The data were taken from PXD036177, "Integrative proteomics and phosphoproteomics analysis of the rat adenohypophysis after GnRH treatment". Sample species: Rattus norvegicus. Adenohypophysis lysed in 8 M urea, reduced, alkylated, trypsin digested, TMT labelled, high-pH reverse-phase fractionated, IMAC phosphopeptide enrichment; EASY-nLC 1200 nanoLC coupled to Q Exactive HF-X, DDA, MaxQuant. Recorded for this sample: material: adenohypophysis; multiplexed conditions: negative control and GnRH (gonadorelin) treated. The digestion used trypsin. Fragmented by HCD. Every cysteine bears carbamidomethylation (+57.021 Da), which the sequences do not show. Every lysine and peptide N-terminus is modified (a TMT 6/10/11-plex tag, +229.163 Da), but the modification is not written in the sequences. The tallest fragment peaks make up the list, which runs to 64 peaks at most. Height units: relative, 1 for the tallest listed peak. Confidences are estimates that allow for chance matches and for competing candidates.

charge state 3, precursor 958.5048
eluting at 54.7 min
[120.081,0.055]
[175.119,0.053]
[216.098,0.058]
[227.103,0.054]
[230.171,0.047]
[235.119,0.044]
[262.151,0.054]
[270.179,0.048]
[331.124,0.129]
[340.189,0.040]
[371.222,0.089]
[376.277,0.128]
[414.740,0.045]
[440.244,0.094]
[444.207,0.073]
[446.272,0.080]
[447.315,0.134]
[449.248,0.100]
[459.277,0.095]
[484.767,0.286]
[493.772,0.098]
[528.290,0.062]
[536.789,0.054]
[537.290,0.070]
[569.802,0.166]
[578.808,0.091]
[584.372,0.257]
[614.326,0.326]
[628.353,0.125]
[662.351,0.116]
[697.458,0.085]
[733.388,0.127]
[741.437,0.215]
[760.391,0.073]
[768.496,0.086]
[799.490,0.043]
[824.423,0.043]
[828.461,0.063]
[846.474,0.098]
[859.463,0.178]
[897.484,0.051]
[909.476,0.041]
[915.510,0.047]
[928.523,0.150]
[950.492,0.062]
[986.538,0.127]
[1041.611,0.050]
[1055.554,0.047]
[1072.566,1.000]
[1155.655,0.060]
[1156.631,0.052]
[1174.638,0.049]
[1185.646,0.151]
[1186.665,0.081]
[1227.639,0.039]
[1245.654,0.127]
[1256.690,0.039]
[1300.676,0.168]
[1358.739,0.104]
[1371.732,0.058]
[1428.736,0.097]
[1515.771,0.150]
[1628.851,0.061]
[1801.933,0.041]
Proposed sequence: SPDVISSASTALSQDIPEIASEALSR (99%)
Elemental formula: C119[13C]4H206N31[15N]O46
Share of listed intensity explained: 53%
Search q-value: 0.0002
Species: Rattus norvegicus
Order taken from the database: S1-V4, S9-A11, P17-E18, S21-E22, A23-L24
Fragment annotation:
  175.119 y1
  262.151 y2
  446.272 y4
  662.351 y6
  733.388 y7
  846.474 y8
  1072.566 y10
  536.789 y10^2
  1185.646 y11
  1300.676 y12
  1428.736 y13
  1515.771 y14
  1628.851 y15
  628.353 b4
  741.437 b5
  828.461 b6
  915.510 b7
  986.538 b8
  1245.654 b11
  1358.739 b12
  1801.933 b16
  897.484 b7-H2O
  1055.554 b9-H2O
  1227.639 b11-H2O
  216.098 int SQ
  227.103 int PE
  331.124 int SQD
  340.189 int IPE
  444.207 int LSQD
  230.171 intact tag
  537.290 y10^2+i